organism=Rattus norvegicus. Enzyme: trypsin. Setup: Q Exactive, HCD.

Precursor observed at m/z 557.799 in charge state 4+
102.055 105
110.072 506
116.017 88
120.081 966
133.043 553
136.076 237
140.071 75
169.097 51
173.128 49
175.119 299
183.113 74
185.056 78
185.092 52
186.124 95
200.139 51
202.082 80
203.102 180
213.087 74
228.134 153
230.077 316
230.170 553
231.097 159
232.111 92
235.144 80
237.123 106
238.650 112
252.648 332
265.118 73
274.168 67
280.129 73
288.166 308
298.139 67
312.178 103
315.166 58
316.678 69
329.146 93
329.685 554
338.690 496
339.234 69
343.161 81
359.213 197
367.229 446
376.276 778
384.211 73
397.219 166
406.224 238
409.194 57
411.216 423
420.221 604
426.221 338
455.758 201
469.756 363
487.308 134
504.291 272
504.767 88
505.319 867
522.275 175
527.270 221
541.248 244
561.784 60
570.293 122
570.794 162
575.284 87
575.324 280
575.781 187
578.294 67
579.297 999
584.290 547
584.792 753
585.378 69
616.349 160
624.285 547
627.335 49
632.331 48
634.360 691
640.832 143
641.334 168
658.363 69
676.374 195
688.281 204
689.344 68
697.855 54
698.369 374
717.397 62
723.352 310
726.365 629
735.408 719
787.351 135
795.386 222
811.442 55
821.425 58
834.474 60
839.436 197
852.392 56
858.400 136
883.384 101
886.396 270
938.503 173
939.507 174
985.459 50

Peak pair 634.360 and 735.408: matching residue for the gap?
The step is 101.048; threonine (T) has residue mass 101.048 and matches it.

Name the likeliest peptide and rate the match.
{"(+229.16)-HHATYVN(+0.98)NLNVTEEK(+229.16)": "90%", "(+229.16)-HHATYVNN(+0.98)LNVTEEK(+229.16)": "10%"}
The fragments leave the site open.

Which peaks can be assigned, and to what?
y1+ = 376.276 | y2+ = 505.319 | y3+ = 634.360 | y4+ = 735.408 | y5+ = 834.474 | b1+ = 367.229 | b2+ = 504.291 | b2++ = 252.648 | b3+ = 575.324 | b3++ = 288.166 | b4+ = 676.374 | b4++ = 338.690 | b5+ = 839.436 | b5++ = 420.221 | b6+ = 938.503 | b6++ = 469.756 | b7++ = 527.270 | b8++ = 584.290 | b9++ = 640.832 | b10++ = 697.855 | y2-H2O+ = 487.308 | y3-H2O+ = 616.349 | y4-H2O+ = 717.397 | b4-H2O+ = 658.363 | b4-H2O++ = 329.685 | b5-H2O+ = 821.425 | b5-H2O++ = 411.216 | b8-NH3++ = 575.781 | b10-NH3++ = 689.344 | a1+ = 339.234 | a5+ = 811.442 | internal NL-CO = 200.139 | internal N(+0.98)N-CO = 202.082 | internal TE-CO = 203.102 | internal TE-H2O = 213.087 | internal NL = 228.134 | internal N(+0.98)N = 230.077 | internal TE = 231.097 | internal TY-CO = 237.123 | internal TY = 265.118 | internal NVT = 315.166 | internal VN(+0.98)N = 329.146 | internal N(+0.98)NL = 343.161 | Imm-E = 102.055 | Imm-H = 110.072 | Imm-Y = 136.076 | tag ion = 230.170 | b8++ M+1 = 584.792 | b9++ M+1 = 641.334 | b6+ M+1 = 939.507

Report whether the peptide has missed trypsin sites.
Count: 0.

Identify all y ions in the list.
y1, y2, y3, y4 and y5.